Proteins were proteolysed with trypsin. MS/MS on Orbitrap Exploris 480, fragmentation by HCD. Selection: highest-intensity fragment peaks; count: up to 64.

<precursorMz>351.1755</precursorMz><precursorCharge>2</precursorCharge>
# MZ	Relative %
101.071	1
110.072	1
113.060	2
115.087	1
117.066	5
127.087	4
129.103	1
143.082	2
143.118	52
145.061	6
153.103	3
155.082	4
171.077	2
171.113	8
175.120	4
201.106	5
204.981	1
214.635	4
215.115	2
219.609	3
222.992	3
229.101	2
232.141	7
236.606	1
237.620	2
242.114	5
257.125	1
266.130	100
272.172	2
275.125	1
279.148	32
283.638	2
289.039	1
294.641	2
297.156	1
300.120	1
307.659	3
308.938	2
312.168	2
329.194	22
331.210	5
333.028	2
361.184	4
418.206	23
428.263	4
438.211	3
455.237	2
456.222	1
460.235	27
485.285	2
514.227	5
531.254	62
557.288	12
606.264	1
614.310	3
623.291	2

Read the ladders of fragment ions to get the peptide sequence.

Charge 2+ and m/z 351.1755 put the neutral mass of the precursor at 700.336 Da.

y ladder (C-terminus first), start = water + proton (19.018):
y1 175.120: +156.102 = R
y2 272.172: +97.052 = P
y3 329.194: +57.022 = G
y4 460.235: +131.041 = M
y5 557.288: +97.053 = P
y6 614.310: +57.022 = G
Gap from the last y ion to MH+: 87.03 = S

For the b series, read from the N-terminus and start from a proton (1.007):
b2 145.061: +144.054 = perhaps G + S (order unknown)
b3 242.114: +97.053 = P

The spectrum matches SGPMGPR, whose calculated mass is 700.333 Da.

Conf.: 0.99
Ion assignments:
279.15 → y5^2
460.24 → y4
329.19 → y3
557.29 → y5
145.06 → b2
242.11 → b3
117.07 → a2
175.12 → y1
614.31 → y6
307.66 → y6^2
272.17 → y2
312.17 → y3-NH3